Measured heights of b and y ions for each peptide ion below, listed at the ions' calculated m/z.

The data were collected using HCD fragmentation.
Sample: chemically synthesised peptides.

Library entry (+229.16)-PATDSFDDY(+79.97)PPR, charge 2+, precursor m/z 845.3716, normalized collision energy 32
175.119 ... 12.0 <y1> | 272.172 ... 4.0 <y2> | 369.224 ... 24.0 <y3> | 398.260 ... 15.0 <b2> |
499.308 ... 8.0 <b3> | 612.254 ... 100.0 <y4> | 614.335 ... 51.0 <b4> | 701.367 ... 6.0 <b5> |
727.281 ... 33.0 <y5> | 842.308 ... 4.0 <y6> | 848.435 ... 4.0 <b6> | 963.462 ... 24.0 <b7> |
989.376 ... 3.0 <y7> | 1076.408 ... 27.0 <y8> | 1078.489 ... 60.0 <b8> | 1191.435 ... 3.0 <y9> |
1292.483 ... 6.0 <y10> | 1321.519 ... 18.0 <b9> | 1363.520 ... 4.0 <y11> | 1418.571 ... 2.0 <b10> |
1515.624 ... 6.0 <b11>

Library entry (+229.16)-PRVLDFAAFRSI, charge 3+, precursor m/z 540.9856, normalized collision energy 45
132.102 ... 9.0 <y1> | 219.134 ... 9.0 <y2> | 242.166 ... 35.0 <b2++> | 291.700 ... 5.0 <b3++> |
297.174 ... 2.0 <y5++> | 348.242 ... 6.0 <b4++> | 375.235 ... 4.0 <y3> | 405.755 ... 100.0 <b5++> |
479.290 ... 25.0 <b6++> | 483.324 ... 2.0 <b2> | 514.808 ... 40.0 <b7++> | 522.303 ... 9.0 <y4> |
550.327 ... 22.0 <b8++> | 582.393 ... 3.0 <b3> | 593.341 ... 26.0 <y5> | 623.861 ... 4.0 <b9++> |
664.378 ... 20.0 <y6> | 810.503 ... 15.0 <b5> | 811.446 ... 30.0 <y7> | 926.473 ... 12.0 <y8> |
957.572 ... 3.0 <b6> | 1028.609 ... 6.0 <b7> | 1039.557 ... 4.0 <y9> | 1099.646 ... 4.0 <b8>

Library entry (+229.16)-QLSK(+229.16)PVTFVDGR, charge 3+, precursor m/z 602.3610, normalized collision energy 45
120.081 ... 14.0 <immonium F> | 175.119 ... 20.0 <y1> | 232.140 ... 100.0 <y2> | 347.167 ... 3.0 <y3> |
358.229 ... 31.0 <b1> | 446.236 ... 3.0 <y4> | 458.305 ... 21.0 <b4++> | 471.313 ... 12.0 <b2> |
506.831 ... 2.0 <b5++> | 556.366 ... 9.0 <b6++> | 558.345 ... 10.0 <b3> | 593.304 ... 3.0 <y5> |
606.889 ... 7.0 <b7++> | 667.885 ... 1.0 <y10++> | 680.424 ... 2.0 <b8++> | 694.352 ... 5.0 <y6> |
724.427 ... 2.0 <y11++> | 787.471 ... 2.0 <b10++> | 793.420 ... 2.0 <y7> | 890.473 ... 15.0 <y8>